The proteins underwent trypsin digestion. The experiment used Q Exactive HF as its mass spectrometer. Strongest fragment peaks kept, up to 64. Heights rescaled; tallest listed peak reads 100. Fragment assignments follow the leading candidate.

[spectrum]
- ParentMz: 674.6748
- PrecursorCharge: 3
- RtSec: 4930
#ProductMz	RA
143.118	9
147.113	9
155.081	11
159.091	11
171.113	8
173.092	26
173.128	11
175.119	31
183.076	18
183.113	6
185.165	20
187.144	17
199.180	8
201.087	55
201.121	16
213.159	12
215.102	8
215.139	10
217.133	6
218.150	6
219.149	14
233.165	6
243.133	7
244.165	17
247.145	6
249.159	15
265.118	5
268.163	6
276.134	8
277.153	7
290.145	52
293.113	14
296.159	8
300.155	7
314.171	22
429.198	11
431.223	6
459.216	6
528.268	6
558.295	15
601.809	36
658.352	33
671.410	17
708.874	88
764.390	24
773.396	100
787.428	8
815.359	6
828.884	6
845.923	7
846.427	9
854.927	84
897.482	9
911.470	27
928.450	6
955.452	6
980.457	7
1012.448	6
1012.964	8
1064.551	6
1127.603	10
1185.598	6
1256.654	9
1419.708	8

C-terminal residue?
Arginine, i.e. R.

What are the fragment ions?
- internal GI-CO, 143.118
- internal GI, 171.113
- a2, 173.092
- internal LS-CO, 173.128
- y1, 175.119
- b2-H2O, 183.076
- internal LS-H2O, 183.113
- internal TL-CO, 187.144
- b2, 201.087
- internal LS, 201.121
- internal TL, 215.139
- internal LY-CO, 249.159
- internal YE-CO, 265.118
- internal LY, 277.153
- y2, 290.145
- internal YE, 293.113
- b3-H2O, 296.159
- b3, 314.171
- y10^2+, 558.295
- y11^2+, 601.809
- y12^2+, 658.352
- y13^2+, 708.874
- y14-H2O^2+, 764.390
- y14^2+, 773.396
- y7-NH3, 815.359
- y15-H2O^2+, 845.923
- y15-H2O^2+ M+1, 846.427
- y15^2+, 854.927
- y16^2+, 911.470
- y8-NH3, 928.450

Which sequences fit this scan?
EALYETLSGILAAERDDR
Reliability: 99%
Other candidates: -

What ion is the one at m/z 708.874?
Peak m/z 708.874 -> y13^2+: the last 13 residues (TLSGILAAERDDR), charge 2+.

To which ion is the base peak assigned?
Assignment for m/z 773.396: y14^2+, i.e. the last 14 residues (ETLSGILAAERDDR), charge 2+.